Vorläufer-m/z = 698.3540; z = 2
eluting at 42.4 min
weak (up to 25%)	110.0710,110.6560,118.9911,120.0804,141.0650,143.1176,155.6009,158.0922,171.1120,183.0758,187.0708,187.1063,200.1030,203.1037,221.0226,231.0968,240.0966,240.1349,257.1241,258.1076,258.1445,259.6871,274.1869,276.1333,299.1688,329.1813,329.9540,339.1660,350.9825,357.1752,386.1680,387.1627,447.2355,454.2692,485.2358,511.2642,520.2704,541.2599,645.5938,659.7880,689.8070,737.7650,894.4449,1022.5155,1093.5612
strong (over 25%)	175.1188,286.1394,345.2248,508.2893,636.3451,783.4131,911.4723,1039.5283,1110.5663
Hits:
1) ADVAQQFQYAVR, probability 0.99
Modifications: none | Precursor mass error: -0.6 ppm | Explained intensity: 81% | Taxon: Homo sapiens | Neutral mass: 1394.693 Da
Peaks accounted for:
- 120.08: immonium F
- 143.12: int VA-CO
- 158.09: y1-NH3
- 171.11: int VA
- 175.12: y1
- 187.07: b2
- 200.10: int AQ
- 257.12: int QQ
- 258.14: a3
- 274.19: y2
- 276.13: int QF
- 286.14: b3
- 299.17: int VAQ
- 329.18: a4
- 339.17: b4-H2O
- 345.22: y3
- 357.18: b4
- 485.24: b5
- 508.29: y4
- 520.27: y8++
- 636.35: y5
- 783.41: y6
- 894.44: y7-NH3
- 911.47: y7
- 1039.53: y8
- 1110.57: y9

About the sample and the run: Source species: Homo sapiens. Precursor fragmentation: HCD.